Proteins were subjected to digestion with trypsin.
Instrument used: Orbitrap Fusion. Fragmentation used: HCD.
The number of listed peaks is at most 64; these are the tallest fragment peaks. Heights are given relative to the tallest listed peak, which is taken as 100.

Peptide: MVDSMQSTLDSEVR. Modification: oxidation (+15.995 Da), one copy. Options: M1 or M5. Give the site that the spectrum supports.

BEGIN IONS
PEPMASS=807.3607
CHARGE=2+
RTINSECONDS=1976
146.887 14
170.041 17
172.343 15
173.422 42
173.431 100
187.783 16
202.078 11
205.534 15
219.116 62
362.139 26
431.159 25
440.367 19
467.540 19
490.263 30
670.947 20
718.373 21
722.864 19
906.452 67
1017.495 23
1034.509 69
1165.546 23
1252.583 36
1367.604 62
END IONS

Modification at M1 explains b3 at 362.139, y11 at 1252.583 and y12 at 1367.604; modification at M5 does not. Answer: M1 (M[+15.9949]VDSMQSTLDSEVR).

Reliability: 99%
Peak labels: 219.116 is a2, 362.139 is b3, 431.159 is b4-H2O, 490.263 is y4, 718.373 is y6, 906.452 is y8, 1017.495 is y9-NH3, 1034.509 is y9, 1165.546 is y10, 1252.583 is y11, 1367.604 is y12